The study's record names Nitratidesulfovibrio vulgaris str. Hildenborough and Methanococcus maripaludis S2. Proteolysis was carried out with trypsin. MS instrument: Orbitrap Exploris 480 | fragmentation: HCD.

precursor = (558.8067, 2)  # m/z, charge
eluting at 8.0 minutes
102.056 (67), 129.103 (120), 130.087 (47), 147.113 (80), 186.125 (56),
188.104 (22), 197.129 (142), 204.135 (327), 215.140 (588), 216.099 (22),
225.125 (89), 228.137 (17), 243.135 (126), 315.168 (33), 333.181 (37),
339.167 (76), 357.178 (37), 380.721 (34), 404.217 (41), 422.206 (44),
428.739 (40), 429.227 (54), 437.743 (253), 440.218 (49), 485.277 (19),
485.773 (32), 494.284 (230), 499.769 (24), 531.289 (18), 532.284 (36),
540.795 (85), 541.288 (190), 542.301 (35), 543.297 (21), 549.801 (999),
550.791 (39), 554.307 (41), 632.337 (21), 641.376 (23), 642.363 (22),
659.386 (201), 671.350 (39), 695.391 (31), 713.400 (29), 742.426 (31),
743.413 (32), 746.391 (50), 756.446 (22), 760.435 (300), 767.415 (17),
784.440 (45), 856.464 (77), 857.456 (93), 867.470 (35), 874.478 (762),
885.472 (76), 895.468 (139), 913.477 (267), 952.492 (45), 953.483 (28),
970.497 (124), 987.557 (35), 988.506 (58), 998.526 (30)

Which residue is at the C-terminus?
Lysine [K].

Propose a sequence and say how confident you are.
ELNTVRAEGK (0.99)

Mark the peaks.
y1 (147.113); y2 (204.135); y3 (333.181); y4 (404.217); y6 (659.386); y7 (760.435); y7^2 (380.721); y8 (874.478); y8^2 (437.743); y9 (987.557); y9^2 (494.284); b2 (243.135); b3 (357.178); b6 (713.400); b7 (784.440); b8 (913.477); b9 (970.497); y1-18 (129.103); y1-17 (130.087); y2-18 (186.125); y3-18 (315.168); y5-18 (542.301); y6-18 (641.376); y6-17 (642.363); y7-18 (742.426); y7-17 (743.413); y8-18 (856.464); y8-17 (857.456); y8-18^2 (428.739); y8-17^2 (429.227); y9-18^2 (485.277); y9-17^2 (485.773); b2-18 (225.125); b3-18 (339.167); b4-18 (440.218); b6-18 (695.391); b7-17 (767.415); b8-18 (895.468); b9-18 (952.492); a1 (102.056); a2 (215.140); precursor-18^2 (549.801); int(NT-28) (188.104); int(NT) (216.099); int(LN) (228.137)

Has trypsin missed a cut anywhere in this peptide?
1 missed: after R6.

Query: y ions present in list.
y1, y2, y3, y4, y6, y7, y8 and y9.

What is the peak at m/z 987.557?
The ion observed at m/z 987.557 is y9. It represents the last 9 residues (LNTVRAEGK), charge 1+.

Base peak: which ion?
The peak at m/z 549.801 is precursor-18^2: the whole peptide after loss of water.